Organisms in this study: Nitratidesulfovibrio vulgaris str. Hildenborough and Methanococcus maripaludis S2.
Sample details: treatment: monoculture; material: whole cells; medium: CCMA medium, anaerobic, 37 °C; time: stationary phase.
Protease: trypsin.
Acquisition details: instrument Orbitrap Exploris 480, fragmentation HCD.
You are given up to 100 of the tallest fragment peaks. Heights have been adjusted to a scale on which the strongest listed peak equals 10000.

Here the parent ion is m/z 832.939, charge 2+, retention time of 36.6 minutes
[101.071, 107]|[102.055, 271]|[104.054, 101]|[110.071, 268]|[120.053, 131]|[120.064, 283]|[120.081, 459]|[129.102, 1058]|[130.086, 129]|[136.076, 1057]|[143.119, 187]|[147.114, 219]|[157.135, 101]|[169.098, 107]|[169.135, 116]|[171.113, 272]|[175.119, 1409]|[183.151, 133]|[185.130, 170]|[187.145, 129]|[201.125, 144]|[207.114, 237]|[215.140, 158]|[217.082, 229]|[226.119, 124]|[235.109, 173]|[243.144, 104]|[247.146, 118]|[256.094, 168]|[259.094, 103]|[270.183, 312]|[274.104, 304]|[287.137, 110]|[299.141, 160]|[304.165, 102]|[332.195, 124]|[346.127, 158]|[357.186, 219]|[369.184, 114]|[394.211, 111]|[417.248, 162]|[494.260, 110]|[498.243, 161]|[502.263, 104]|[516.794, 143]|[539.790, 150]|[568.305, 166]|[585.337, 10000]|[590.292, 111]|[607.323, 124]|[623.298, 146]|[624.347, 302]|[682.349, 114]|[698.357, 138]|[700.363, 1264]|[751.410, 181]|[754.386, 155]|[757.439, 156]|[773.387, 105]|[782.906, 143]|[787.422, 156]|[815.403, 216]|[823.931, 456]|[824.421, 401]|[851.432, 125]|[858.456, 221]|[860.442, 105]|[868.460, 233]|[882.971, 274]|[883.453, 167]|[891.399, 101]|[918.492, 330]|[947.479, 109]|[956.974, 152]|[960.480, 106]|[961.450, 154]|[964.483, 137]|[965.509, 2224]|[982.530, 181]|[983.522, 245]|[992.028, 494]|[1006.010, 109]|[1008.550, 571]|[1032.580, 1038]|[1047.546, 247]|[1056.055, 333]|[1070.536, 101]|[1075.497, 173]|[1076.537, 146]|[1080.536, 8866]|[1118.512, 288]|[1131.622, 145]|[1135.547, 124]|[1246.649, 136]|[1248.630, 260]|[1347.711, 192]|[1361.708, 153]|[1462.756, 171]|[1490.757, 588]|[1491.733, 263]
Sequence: AVVFINLADDPAIER, carrying a sodium ion in place of a proton (+21.982 Da) at an undetermined site
How sure: 0.90
Source protein: A-type ATP synthase subunit B (atpB, Q6LYE6)
Position in protein: 212-226
Protein's organism: Methanococcus maripaludis
Measured neutral mass: 1663.863 Da
Annotated peaks: [(585.337, "y5"), (1080.536, "b10"), (965.509, "b9"), (175.119, "y1"), (700.363, "y6"), (1490.757, "b14"), (120.081, "F immonium"), (823.931, "parent-H2O++"), (824.421, "parent-NH3++"), (270.183, "b3"), (1118.512, "y10-NH3"), (171.113, "b2"), (102.055, "E immonium"), (1248.630, "b12"), (143.119, "a2"), (1462.756, "a14"), (185.130, "internal LA"), (568.305, "y5-NH3"), (417.248, "b4"), (1361.708, "b13"), (698.357, "y12++"), (1135.547, "y10"), (247.146, "internal VF"), (682.349, "y6-H2O"), (287.137, "y2-NH3"), (169.098, "internal PA"), (304.165, "y2"), (157.135, "internal LA-CO")]